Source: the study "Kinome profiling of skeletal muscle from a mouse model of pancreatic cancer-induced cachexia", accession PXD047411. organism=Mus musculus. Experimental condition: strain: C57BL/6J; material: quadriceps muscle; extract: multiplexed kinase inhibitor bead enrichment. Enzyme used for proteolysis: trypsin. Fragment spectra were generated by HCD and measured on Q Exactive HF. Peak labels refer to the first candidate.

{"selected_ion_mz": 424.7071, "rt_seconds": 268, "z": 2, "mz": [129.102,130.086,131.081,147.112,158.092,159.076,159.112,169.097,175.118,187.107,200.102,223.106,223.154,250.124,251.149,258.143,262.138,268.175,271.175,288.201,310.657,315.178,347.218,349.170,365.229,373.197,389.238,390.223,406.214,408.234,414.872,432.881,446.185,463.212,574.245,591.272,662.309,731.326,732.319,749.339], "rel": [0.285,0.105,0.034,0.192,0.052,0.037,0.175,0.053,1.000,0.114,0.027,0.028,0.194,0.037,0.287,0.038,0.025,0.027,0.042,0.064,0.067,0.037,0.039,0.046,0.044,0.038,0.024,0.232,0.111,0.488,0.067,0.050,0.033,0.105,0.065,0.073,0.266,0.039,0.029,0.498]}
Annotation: 147.112 y1 +K, 262.138 y2 +D, 349.170 y3 +S, 463.212 y4 +N, 591.272 y5 +Q, 662.309 y6 +A, 749.339 y7 +S, 187.107 b2 +VS, 258.143 b3 +A, 129.102 y1-H2O, 130.086 y1-NH3, 446.185 y4-NH3, 223.106 y4-H2O++, 574.245 y5-NH3, 731.326 y7-H2O, 732.319 y7-NH3, 169.097 b2-H2O, 159.112 a2
Possible identities:
1. VSAQNSDK | 99%
Modifications: none; Theoretical neutral mass: 847.4036 Da; Precursor mass error: -4.6 ppm; Explained intensity: 42%; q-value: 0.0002; From protein: Nebulin (Neb, A0A571BF58); Order not shown by the fragments: none